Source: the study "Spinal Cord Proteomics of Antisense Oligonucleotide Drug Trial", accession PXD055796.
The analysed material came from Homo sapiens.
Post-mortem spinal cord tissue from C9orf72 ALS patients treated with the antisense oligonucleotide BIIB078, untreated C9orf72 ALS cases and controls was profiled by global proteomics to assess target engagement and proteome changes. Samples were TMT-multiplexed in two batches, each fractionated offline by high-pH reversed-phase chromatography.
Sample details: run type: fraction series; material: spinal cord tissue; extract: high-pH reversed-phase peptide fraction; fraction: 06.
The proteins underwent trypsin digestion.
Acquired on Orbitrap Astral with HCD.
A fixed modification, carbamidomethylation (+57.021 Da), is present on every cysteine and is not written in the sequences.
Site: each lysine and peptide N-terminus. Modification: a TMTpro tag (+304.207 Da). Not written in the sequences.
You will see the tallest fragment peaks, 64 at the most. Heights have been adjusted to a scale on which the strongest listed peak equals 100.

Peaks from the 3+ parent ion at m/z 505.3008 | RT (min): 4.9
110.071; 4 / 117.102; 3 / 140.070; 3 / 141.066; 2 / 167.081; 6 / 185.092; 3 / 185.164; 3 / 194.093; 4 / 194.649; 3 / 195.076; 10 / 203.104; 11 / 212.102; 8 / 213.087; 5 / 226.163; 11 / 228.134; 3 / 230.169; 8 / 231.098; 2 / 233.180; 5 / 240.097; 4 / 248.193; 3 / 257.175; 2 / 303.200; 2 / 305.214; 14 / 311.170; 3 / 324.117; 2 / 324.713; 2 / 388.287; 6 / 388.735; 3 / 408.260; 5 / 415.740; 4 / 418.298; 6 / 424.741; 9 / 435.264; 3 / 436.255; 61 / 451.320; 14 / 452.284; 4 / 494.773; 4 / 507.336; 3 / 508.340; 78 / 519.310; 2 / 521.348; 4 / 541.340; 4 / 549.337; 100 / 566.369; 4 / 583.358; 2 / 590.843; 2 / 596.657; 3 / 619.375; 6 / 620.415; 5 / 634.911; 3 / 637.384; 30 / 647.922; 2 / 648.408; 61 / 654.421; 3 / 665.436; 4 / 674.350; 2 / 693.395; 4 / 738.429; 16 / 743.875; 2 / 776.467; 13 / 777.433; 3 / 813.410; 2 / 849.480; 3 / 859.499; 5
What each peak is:
203.104	internal-TE-CO
213.087	internal-TE-H2O
226.163	y1²⁺
228.134	internal-VQ
231.098	internal-TE
305.214	tag ion
408.260	a1
424.741	y5-H2O²⁺
436.255	b1
451.320	y1
508.340	y2
521.348	a2
549.337	b2
619.375	y3-H2O
620.415	a3
637.384	y3
648.408	b3
738.429	y4
776.467	b4
859.499	b5-H2O
Likeliest peptide: MLVQTEGK (firm, 99%)
Elemental formula: C54[13C]14H118N12[15N]4O19S
Theoretical neutral mass: 1512.8831 Da
Matched intensity: 74%
Backbone bonds with an ion: 7 of 7
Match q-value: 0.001
Species: Homo sapiens
Cleavage: one end was not made by the enzyme